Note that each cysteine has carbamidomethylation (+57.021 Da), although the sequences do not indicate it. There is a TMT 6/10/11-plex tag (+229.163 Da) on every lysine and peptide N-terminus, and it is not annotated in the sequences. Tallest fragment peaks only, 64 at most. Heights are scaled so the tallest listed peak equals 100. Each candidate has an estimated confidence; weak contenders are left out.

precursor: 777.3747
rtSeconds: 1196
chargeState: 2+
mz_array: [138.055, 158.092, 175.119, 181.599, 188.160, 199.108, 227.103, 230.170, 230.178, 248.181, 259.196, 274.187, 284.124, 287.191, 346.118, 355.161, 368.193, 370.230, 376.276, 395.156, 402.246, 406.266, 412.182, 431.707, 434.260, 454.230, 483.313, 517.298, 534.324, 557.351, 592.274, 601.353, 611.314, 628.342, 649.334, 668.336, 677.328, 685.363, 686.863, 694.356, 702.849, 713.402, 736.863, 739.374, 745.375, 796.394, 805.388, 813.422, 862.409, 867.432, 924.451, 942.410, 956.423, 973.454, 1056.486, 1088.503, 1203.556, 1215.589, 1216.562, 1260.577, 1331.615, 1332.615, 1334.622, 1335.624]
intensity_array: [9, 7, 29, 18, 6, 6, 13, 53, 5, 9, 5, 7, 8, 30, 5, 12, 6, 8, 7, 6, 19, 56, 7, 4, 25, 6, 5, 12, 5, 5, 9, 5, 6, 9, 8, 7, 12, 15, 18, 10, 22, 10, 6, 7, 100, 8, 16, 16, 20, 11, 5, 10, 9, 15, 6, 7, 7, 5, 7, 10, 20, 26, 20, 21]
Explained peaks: y1 = 175.119; y2 = 274.187; y3 = 402.246; y5 = 628.342; y6 = 685.363; y7 = 813.422; y8 = 973.454; b1 = 287.191; b2 = 434.260; y1-NH3 = 158.092; y5-NH3 = 611.314; y6-NH3 = 668.336; y7-NH3 = 796.394; y8-NH3 = 956.423; y9-CH4SO = 1056.486; y10-CH4SO = 1203.556; b3-CH4SO = 517.298; b4-CH4SO = 677.328; b5-CH4SO = 805.388; b6-CH4SO = 862.409; b8-CH4SO = 1088.503; b9-CH4SO = 1216.562; a1 = 259.196; a2 = 406.266; precursor-CH4SO^2+ = 745.375; GPE internal = 284.124; CQG internal = 346.118; PEQ internal = 355.161; QGPE internal = 412.182; PEQV internal = 454.230; intact tag = 230.170
Interpretation: GFM[+15.9949]CQGPEQVR, near certain
Monoisotopic mass: 1552.7329 Da | Precursor error: +1.2 ppm | Explained intensity: 62% | Backbone bonds with an ion: 9 of 10 | Species: Rattus norvegicus | Observed mass: 1552.735 Da

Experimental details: Species sampled: Rattus norvegicus. Sample details: material: whole brain. enzyme=trypsin. The mass spectrometer used was Orbitrap Fusion, with HCD as the fragmentation method.